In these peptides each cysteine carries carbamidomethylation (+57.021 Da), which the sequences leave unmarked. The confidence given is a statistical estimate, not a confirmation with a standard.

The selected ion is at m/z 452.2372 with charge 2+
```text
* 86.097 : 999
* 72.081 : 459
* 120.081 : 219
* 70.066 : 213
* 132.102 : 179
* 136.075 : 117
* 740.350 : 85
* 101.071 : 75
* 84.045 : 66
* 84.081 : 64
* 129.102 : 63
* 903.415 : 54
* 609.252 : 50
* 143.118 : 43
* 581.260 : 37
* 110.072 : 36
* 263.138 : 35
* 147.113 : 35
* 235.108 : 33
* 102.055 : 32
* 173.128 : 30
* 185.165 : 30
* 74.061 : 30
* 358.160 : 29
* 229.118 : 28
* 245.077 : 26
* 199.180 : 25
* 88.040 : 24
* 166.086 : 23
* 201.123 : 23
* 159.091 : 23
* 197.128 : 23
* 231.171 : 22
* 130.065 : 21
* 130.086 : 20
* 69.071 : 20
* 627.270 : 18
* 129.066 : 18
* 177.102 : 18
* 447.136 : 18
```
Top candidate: no peptide assigned

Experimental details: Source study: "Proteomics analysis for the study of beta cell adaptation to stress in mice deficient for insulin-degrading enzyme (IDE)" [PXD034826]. Origin (species): Mus musculus. Experimental condition: strain: NOD; material: pancreatic islets. Enzyme used for proteolysis: trypsin. The mass spectrometer used for acquisition was timsTOF. The peak lists were processed by MaxQuant, which moves fragments of known charge to their 1+ m/z.